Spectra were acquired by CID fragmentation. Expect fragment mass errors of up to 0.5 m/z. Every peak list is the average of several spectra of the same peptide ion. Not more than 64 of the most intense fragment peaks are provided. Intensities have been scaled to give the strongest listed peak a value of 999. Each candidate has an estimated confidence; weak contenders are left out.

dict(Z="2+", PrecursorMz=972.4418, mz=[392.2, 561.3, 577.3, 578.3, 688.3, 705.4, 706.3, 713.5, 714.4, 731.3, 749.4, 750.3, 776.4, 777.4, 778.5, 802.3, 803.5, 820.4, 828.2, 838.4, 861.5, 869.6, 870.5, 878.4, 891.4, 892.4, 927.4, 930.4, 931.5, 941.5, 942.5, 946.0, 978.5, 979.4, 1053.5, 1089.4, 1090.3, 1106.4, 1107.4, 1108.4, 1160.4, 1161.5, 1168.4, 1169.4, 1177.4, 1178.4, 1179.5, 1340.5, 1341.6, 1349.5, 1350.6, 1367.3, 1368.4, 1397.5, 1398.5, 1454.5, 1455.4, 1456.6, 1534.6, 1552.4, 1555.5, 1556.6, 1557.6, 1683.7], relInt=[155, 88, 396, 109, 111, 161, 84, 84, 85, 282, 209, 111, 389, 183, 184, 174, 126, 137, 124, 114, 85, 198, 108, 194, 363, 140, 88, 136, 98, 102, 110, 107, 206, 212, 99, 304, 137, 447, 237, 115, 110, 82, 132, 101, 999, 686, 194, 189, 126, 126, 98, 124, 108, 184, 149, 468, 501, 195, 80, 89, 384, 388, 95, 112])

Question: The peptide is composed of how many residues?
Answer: 19 residues long.

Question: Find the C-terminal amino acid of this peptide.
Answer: Lysine (K)

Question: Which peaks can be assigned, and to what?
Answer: {"392.2": "y_3", "577.3": "y_5", "578.3": "y_5 M+1", "688.3": "y_6-17", "705.4": "y_6", "706.3": "y_6 M+1", "749.4": "b_8-18", "750.3": "b_8-18 M+1", "776.4": "y_7", "777.4": "y_7 M+1", "778.5": "y_15(2+)", "820.4": "b_9-18", "838.4": "b_9", "878.4": "y_17(2+)", "891.4": "y_8", "892.4": "y_8 M+1", "978.5": "y_9", "1053.5": "b_11", "1089.4": "y_10-17", "1090.3": "y_10-17 M+1", "1106.4": "y_10", "1107.4": "y_10 M+1", "1160.4": "y_11-17", "1161.5": "y_11-17 M+1", "1168.4": "b_12", "1169.4": "b_12 M+1", "1177.4": "y_11", "1178.4": "y_11 M+1", "1340.5": "y_12", "1341.6": "y_12 M+1", "1349.5": "b_14-18", "1350.6": "b_14-18 M+1", "1397.5": "y_13", "1398.5": "y_13 M+1", "1454.5": "y_14", "1455.4": "y_14 M+1", "1534.6": "b_16-18", "1555.5": "y_15", "1556.6": "y_15 M+1", "1683.7": "b_17"}

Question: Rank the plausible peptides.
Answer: TSTVTGGYAQSDAQGQMNK
Conf.: 99%

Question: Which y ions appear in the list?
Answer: y3, y5, y6, y7, y8, y9, y10, y11, y12, y13, y14, y15 and y17.

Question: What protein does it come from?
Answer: Outer membrane protein X (ompX, P0A917), residues 25 to 43.

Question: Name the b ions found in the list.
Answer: b9, b11, b12 and b17.

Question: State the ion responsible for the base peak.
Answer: Peak m/z 1177.4 -> y_11: the last 11 residues (AQSDAQGQMNK), charge 1+.